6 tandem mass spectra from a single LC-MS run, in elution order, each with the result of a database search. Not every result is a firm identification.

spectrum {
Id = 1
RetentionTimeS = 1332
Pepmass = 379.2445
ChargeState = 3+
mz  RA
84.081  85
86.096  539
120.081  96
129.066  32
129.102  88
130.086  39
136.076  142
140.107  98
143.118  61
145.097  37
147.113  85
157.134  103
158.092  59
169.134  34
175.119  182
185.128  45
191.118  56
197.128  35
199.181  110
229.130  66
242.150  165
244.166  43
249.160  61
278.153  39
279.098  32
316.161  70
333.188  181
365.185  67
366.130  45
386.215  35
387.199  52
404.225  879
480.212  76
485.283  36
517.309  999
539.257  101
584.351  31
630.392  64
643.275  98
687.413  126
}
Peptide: unassigned

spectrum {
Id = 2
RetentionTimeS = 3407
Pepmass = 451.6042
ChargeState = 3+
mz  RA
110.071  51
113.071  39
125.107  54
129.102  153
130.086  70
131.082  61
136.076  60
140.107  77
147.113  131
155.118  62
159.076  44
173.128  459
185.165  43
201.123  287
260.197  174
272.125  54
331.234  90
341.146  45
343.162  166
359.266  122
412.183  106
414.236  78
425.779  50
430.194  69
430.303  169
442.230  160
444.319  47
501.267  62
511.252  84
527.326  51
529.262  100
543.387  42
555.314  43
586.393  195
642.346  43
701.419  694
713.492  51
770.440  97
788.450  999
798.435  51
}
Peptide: GTEITHAVVIK[Propionyl]K as its M+1 isotope
Reliability: tentative
Identified fragments:
110.071	imm. H
129.102	y1-H2O
130.086	y1-NH3
131.082	a2
147.113	y1
159.076	b2
331.234	y2
425.779	y7++
444.319	y3
543.387	y4
713.492	y6

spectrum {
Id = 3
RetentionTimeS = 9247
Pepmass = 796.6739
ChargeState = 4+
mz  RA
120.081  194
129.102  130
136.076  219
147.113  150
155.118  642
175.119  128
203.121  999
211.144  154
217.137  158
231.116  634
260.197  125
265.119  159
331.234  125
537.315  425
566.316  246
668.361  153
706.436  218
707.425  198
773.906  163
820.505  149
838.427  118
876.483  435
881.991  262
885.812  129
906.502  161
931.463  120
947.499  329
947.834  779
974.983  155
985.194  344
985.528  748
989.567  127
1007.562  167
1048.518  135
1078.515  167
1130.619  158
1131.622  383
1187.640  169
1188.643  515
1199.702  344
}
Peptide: VMIGENVDEK[Propionyl]HLPTLDHPIIPADYVAIK
Reliability: doubtful
Identified fragments:
129.102	y1-H2O
136.076	imm. Y
147.113	y1
203.121	a2
231.116	b2
260.197	y2
331.234	y3
876.483	y8
881.991	y16++
947.499	y25+++
947.834	y25+++ 13C
985.194	y26+++
985.528	y26+++ 13C
989.567	y9
1199.702	y11

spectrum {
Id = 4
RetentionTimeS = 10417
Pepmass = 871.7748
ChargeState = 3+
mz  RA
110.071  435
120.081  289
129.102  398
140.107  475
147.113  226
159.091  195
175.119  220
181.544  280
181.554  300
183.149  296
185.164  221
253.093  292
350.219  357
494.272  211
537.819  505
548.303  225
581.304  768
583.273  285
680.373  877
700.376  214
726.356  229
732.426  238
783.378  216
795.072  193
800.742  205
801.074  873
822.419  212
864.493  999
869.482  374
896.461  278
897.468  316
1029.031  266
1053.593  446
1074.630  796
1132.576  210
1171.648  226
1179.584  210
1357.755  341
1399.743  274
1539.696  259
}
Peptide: AAIDWFDGKEFSGNPIK[Carbamidomethyl]VSFATR
Reliability: doubtful
Alternatives: AAIDWFD[Carbamidomethyl]GKEFSGNPIKVSFATR - doubtful; AAIDWFDGK[Carbamidomethyl]EFSGNPIKVSFATR - doubtful
Too few site-determining ions to place the modification firmly.
Identified fragments (top candidate):
120.081	imm. F
159.091	imm. W
175.119	y1
494.272	y4
581.304	y5
680.373	y6
1029.031	y18++
1171.648	y10-H2O
1179.584	y20++

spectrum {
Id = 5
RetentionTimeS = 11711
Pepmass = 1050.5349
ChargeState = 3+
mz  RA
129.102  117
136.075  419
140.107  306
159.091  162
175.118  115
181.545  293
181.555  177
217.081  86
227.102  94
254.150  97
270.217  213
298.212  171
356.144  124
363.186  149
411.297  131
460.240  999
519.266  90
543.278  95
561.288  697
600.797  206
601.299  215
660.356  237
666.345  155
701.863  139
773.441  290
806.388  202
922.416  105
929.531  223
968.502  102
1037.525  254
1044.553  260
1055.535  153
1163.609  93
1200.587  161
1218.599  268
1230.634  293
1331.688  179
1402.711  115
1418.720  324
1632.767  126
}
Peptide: K[Propionyl]ILGQEGDASYLASEISTWDGVIVTPSEK
Reliability: leaning
Alternatives: [Propionyl]-KILGQEGDASYLASEISTWDGVIVTPSEK - doubtful
Too few site-determining ions to place the modification firmly.
Identified fragments (top candidate):
129.102	y1-H2O
136.075	imm. Y
159.091	imm. W
217.081	int. SE
270.217	a2
298.212	b2
363.186	y3
411.297	b3
460.240	y4
519.266	b10-H2O++
543.278	y5-H2O
561.288	y5
600.797	b11-H2O++
601.299	b11-H2O++ 13C
660.356	y6
666.345	b12++
701.863	b13++
773.441	y7
929.531	y9
968.502	b9
1037.525	b10-H2O
1044.553	y10
1055.535	b10
1200.587	b11-H2O
1218.599	b11
1230.634	y11
1331.688	b12
1402.711	b13
1418.720	y13

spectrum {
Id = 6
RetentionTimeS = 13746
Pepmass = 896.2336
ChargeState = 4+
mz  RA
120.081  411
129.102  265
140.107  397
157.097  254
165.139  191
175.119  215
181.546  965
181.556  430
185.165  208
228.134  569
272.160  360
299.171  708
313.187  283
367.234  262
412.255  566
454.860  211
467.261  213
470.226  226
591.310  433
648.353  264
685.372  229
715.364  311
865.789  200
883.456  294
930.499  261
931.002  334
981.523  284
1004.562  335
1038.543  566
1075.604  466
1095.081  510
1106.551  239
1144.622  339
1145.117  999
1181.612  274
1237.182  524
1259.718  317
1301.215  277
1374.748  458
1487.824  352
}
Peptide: GVAALTSDPAVQAIVLDTASDVLDK[Propionyl]ASSLIEEAKK
Reliability: tentative
Identified fragments:
129.102	a2
157.097	b2
228.134	b3
299.171	b4
313.187	int. QAI
412.255	b5
467.261	int. PAVQA
715.364	b8
883.456	b10
930.499	y17++
931.002	y17++ 13C
1004.562	y9
1038.543	y19++
1075.604	y10
1095.081	y20++
1144.622	y21++
1181.612	b13
1259.718	y11
1374.748	y12
1487.824	y13

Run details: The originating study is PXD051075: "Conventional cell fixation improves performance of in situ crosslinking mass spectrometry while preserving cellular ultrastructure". The study covers Escherichia coli and Homo sapiens. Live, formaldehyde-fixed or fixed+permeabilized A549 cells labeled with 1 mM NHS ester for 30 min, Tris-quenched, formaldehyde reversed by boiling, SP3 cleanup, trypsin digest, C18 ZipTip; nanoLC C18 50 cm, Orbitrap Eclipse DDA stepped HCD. Cleaved with trypsin. Fragmentation was carried out by HCD, with Orbitrap Eclipse as the instrument.